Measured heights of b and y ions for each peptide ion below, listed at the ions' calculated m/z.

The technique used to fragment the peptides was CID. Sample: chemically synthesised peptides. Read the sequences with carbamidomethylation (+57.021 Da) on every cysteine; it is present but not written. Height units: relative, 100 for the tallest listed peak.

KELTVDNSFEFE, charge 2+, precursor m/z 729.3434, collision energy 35
258.145:3% <b2>
295.129:47% <y2>
371.229:9% <b3>
424.171:7% <y3>
444.227:1% <b8^2>
472.277:9% <b4>
571.240:61% <y4>
571.345:61% <b5>
582.283:15% <b10^2>
655.817:59% <b11^2>
658.272:11% <y5>
686.372:13% <b6>
772.315:8% <y6>
800.415:13% <b7>
887.342:54% <y7>
887.447:54% <b8>
986.410:12% <y8>
1034.515:31% <b9>
1087.458:15% <y9>
1163.558:100% <b10>
1200.542:4% <y10>
1310.626:17% <b11>
1329.584:1% <y11>

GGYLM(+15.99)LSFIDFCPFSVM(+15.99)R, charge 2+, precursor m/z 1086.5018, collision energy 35
322.154:3% <y2>
391.198:1% <b4>
421.223:4% <y3>
508.255:12% <y4>
538.233:5% <b5>
644.297:1% <y10^2>
651.317:9% <b6>
655.323:3% <y5>
717.831:1% <y11^2>
738.349:14% <b7>
752.376:76% <y6>
761.347:1% <y12^2>
817.889:1% <y13^2>
885.417:15% <b8>
891.407:3% <y14^2>
912.407:63% <y7>
947.949:5% <y15^2>
998.502:41% <b9>
1029.480:3% <y16^2>
1059.475:38% <y8>
1113.529:11% <b10>
1174.502:100% <y9>
1260.597:25% <b11>
1287.586:48% <y10>
1420.628:37% <b12>
1434.654:33% <y11>
1517.680:1% <b13>
1521.687:33% <y12>
1634.771:15% <y13>
1664.749:11% <b14>
1751.781:5% <b15>
1781.806:3% <y14>
1850.849:6% <b16>
1894.890:1% <y15>
1997.885:3% <b17>

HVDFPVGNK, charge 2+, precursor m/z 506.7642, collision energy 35
147.113:4% <y1>
209.126:32% <y4^2>
237.135:38% <b2>
250.119:1% <b4^2>
261.156:3% <y2>
298.645:2% <b5^2>
318.177:11% <y3>
331.187:1% <y6^2>
348.179:1% <b6^2>
352.162:15% <b3>
376.690:1% <b7^2>
417.246:2% <y4>
438.235:1% <y8^2>
499.230:27% <b4>
514.298:10% <y5>
596.283:3% <b5>
661.367:30% <y6>
695.351:16% <b6>
752.373:6% <b7>
776.394:100% <y7>
866.416:37% <b8>
875.462:28% <y8>

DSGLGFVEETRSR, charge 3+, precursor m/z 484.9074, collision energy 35
175.119:7% <y1>
203.066:9% <b2>
209.630:1% <y3^2>
260.088:8% <b3>
260.154:8% <y4^2>
262.151:1% <y2>
324.675:2% <y5^2>
373.172:15% <b4>
389.196:5% <y6^2>
430.193:3% <b5>
438.730:15% <y7^2>
512.265:19% <y8^2>
519.300:1% <y4>
540.775:100% <y9^2>
577.262:2% <b6>
596.286:1% <b11^2>
597.317:12% <y10^2>
625.828:58% <y11^2>
639.802:1% <b12^2>
648.342:1% <y5>
669.344:2% <y12^2>
676.330:1% <b7>
777.385:1% <y6>
805.373:1% <b8>
876.453:1% <y7>
934.415:1% <b9>

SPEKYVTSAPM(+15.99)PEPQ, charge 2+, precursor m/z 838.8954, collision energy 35
244.129:10% <y2>
314.135:1% <b3>
373.172:1% <y3>
403.208:1% <b7^2>
442.230:3% <b4>
470.225:23% <y4>
482.243:1% <b9^2>
604.287:1% <b11^2>
605.293:5% <b5>
617.260:3% <y5>
682.332:1% <y12^2>
704.361:42% <b6>
714.313:100% <y6>
717.334:4% <b13^2>
746.853:1% <y13^2>
765.861:3% <b14^2>
785.350:64% <y7>
795.379:1% <y14^2>
805.409:32% <b7>
872.382:25% <y8>
892.441:52% <b8>
963.478:94% <b9>
973.430:38% <y9>
1060.531:2% <b10>
1072.498:5% <y10>
1207.566:44% <b11>
1235.561:5% <y11>
1304.619:1% <b12>
1363.656:1% <y12>
1433.662:35% <b13>
1492.699:1% <y13>
1530.714:1% <b14>

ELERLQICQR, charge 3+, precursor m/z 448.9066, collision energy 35
152.092:1% <y2^2>
175.119:5% <y1>
232.108:13% <y3^2>
243.134:3% <b2>
288.650:36% <y4^2>
303.178:10% <y2>
321.184:5% <b5^2>
352.679:3% <y5^2>
372.177:2% <b3>
385.214:5% <b6^2>
409.221:14% <y6^2>
463.208:83% <y3>
487.272:38% <y7^2>
521.771:4% <b8^2>
528.278:1% <b4>
551.793:16% <y8^2>
576.292:100% <y4>
641.362:5% <b5>
704.351:9% <y5>
769.420:2% <b6>
817.435:1% <y6>

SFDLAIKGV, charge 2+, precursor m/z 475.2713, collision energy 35
175.108:14% <y2>
235.108:35% <b2>
300.708:1% <y6^2>
303.203:45% <y3>
350.135:35% <b3>
358.221:2% <y7^2>
388.221:2% <b7^2>
416.287:49% <y4>
431.755:2% <y8^2>
463.219:26% <b4>
487.324:54% <y5>
534.256:29% <b5>
600.408:26% <y6>
647.340:40% <b6>
715.435:100% <y7>
775.435:20% <b7>
832.456:11% <b8>
862.503:1% <y8>

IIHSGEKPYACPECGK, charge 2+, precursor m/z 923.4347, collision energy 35
364.165:29% <y3>
364.234:29% <b3>
451.266:8% <b4>
493.208:3% <y4>
508.288:2% <b5>
513.274:1% <b9^2>
541.226:1% <y9^2>
548.793:1% <b10^2>
590.260:54% <y5>
605.273:1% <y10^2>
637.330:27% <b6>
677.335:2% <b12^2>
741.821:13% <y13^2>
741.856:13% <b13^2>
750.291:29% <y6>
765.425:42% <b7>
810.351:100% <y14^2>
821.328:15% <y7>
821.871:13% <b14^2>
850.382:9% <b15^2>
862.478:3% <b8>
866.893:20% <y15^2>
984.391:3% <y8>
1025.542:9% <b9>
1081.444:95% <y9>
1096.579:29% <b10>
1209.539:25% <y10>
1256.609:45% <b11>
1338.582:5% <y11>
1395.603:14% <y12>
1482.635:39% <y13>
1482.705:39% <b13>
1619.694:3% <y14>
1642.735:2% <b14>

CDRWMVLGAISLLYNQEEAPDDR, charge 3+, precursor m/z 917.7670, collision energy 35
276.065:1% <b2>
290.146:13% <y2>
375.147:2% <b5^2>
405.173:5% <y3>
416.178:1% <y7^2>
432.166:1% <b3>
480.207:3% <y8^2>
502.226:100% <y4>
537.228:5% <y9^2>
545.252:4% <b9^2>
573.263:57% <y5>
618.245:6% <b4>
618.760:6% <y10^2>
645.310:7% <b11^2>
675.302:8% <y11^2>
701.852:12% <b12^2>
702.305:34% <y6>
749.286:9% <b5>
758.394:27% <b13^2>
775.360:19% <y13^2>
831.348:28% <y7>
839.926:14% <b14^2>
848.354:12% <b6>
867.421:18% <y15^2>
895.931:61% <y16^2>
896.947:47% <b15^2>
952.473:7% <y17^2>
959.406:11% <y8>
960.977:19% <b16^2>
961.438:28% <b7>
1018.460:9% <b8>
1025.498:36% <b17^2>
1067.528:6% <y19^2>
1073.449:24% <y9>
1089.497:45% <b9>
1090.019:45% <b18^2>
1160.568:6% <y20^2>
1174.064:11% <b20^2>
1202.581:11% <b10>
1231.578:4% <b21^2>
1236.513:25% <y10>
1238.618:11% <y21^2>
1289.091:5% <b22^2>
1289.613:16% <b11>
1349.597:9% <y11>
1402.697:8% <b12>
1462.681:2% <y12>
1515.781:4% <b13>
1549.713:2% <y13>
1662.797:4% <y14>
1678.844:3% <b14>
1733.834:1% <y15>

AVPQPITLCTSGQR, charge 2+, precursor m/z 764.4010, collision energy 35
268.166:1% <b3>
303.178:1% <y2>
360.199:1% <y3>
396.224:1% <b4>
411.200:1% <y7^2>
447.231:1% <y4>
493.277:1% <b5>
518.266:1% <y9^2>
548.279:1% <y5>
566.793:1% <y10^2>
606.361:1% <b6>
630.822:1% <y11^2>
679.348:100% <y12^2>
707.409:1% <b7>
708.309:1% <y6>
728.882:1% <y13^2>
820.493:1% <b8>
821.393:1% <y7>
922.441:1% <y8>
980.523:1% <b9>
1035.525:1% <y9>
1081.571:1% <b10>
1132.578:7% <y10>
1168.603:1% <b11>
1225.625:1% <b12>
1260.636:1% <y11>
1353.683:1% <b13>
1357.689:1% <y12>

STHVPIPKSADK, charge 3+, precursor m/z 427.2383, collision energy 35
147.113:14% <y1>
189.087:12% <b2>
213.111:1% <b4^2>
261.637:10% <b5^2>
262.140:10% <y2>
318.179:7% <b6^2>
323.182:63% <y6^2>
326.146:36% <b3>
333.177:1% <y3>
366.706:3% <b7^2>
379.724:2% <y7^2>
420.209:22% <y4>
428.250:1% <y8^2>
474.269:3% <b9^2>
477.785:73% <y9^2>
509.788:2% <b10^2>
522.267:15% <b5>
546.314:100% <y10^2>
548.304:12% <y5>
567.301:61% <b11^2>
596.838:2% <y11^2>
635.351:34% <b6>
645.357:64% <y6>
732.404:1% <b7>
758.441:1% <y7>
855.493:31% <y8>
860.499:1% <b8>
947.531:1% <b9>
954.562:1% <y9>

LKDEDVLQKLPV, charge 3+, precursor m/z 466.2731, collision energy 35
215.139:27% <y2>
228.663:1% <y4^2>
242.186:2% <b2>
292.692:9% <y5^2>
301.145:1% <b5^2>
328.223:4% <y3>
349.234:31% <y6^2>
350.679:7% <b6^2>
357.213:2% <b3>
407.221:27% <b7^2>
456.282:16% <y8^2>
456.318:16% <y4>
471.251:1% <b8^2>
486.256:1% <b4>
520.803:1% <y9^2>
535.298:7% <b9^2>
578.316:9% <y10^2>
584.377:71% <y5>
591.840:100% <b10^2>
601.283:5% <b5>
640.366:18% <b11^2>
642.364:1% <y11^2>
697.461:9% <y6>
700.351:33% <b6>
796.529:1% <y7>
813.435:6% <b7>
941.494:1% <b8>
1040.599:1% <y9>
1069.589:1% <b9>
1182.673:1% <b10>

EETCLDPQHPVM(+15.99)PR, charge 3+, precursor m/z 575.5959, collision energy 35
175.119:1% <y1>
259.092:2% <b2>
272.172:1% <y2>
308.168:1% <y5^2>
360.140:1% <b3>
376.697:5% <y6^2>
419.207:1% <y3>
440.727:2% <y7^2>
489.253:100% <y8^2>
520.171:1% <b4>
546.766:68% <y9^2>
603.308:43% <y10^2>
604.256:5% <b10^2>
615.328:17% <y5>
633.255:1% <b5>
683.324:17% <y11^2>
733.848:23% <y12^2>
748.282:5% <b6>
752.387:2% <y6>
798.369:1% <y13^2>
880.446:1% <y7>
973.393:1% <b8>
977.499:1% <y8>
1092.526:1% <y9>
1110.452:1% <b9>

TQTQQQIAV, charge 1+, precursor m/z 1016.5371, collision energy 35
302.207:1% <y3>
331.161:1% <b3>
430.266:1% <y4>
459.220:2% <b4>
558.325:4% <y5>
587.278:9% <b5>
686.383:2% <y6>
715.337:17% <b6>
787.431:9% <y7>
828.421:100% <b7>
899.458:59% <b8>
915.489:1% <y8>